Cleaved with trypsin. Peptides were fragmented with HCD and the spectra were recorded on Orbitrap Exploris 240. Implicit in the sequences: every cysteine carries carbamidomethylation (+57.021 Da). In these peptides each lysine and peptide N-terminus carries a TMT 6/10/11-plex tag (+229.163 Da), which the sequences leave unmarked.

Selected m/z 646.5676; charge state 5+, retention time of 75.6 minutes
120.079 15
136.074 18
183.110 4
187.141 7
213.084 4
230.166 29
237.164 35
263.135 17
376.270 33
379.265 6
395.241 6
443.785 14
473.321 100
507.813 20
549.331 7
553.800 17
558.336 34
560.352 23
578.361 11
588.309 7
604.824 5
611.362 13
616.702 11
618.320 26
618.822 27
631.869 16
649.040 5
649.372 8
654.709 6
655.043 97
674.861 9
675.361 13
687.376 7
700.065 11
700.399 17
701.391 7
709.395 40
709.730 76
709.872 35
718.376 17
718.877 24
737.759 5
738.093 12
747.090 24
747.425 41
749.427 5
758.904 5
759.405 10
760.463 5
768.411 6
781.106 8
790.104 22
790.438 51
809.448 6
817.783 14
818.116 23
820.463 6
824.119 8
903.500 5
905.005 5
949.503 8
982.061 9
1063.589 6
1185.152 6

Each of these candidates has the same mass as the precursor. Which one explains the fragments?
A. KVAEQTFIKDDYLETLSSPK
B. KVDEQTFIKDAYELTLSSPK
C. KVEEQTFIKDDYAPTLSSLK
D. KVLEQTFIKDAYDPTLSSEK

Answer: A

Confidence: secure, 99%
Ion assignments:
imm F 120.079
imm Y 136.074
whole tag 230.166
y2++ 237.164
y1+ 376.270
b3++ 379.265
b4++ 443.785
y2+ 473.321
b5++ 507.813
b6-H2O++ 549.331
b6++ 558.336
y3+ 560.352
b9+++ 578.361
internal KDD 588.309
b10+++ 616.702
b7++ 631.869
b11+++ 655.043
internal IKDD 701.391
b12+++ 709.395
b12+++ 13C 709.730
b13+++ 747.090
b13+++ 13C 747.425
y5+ 760.463
b14+++ 790.104
b14+++ 13C 790.438
b11++ 982.061
b12++ 1063.589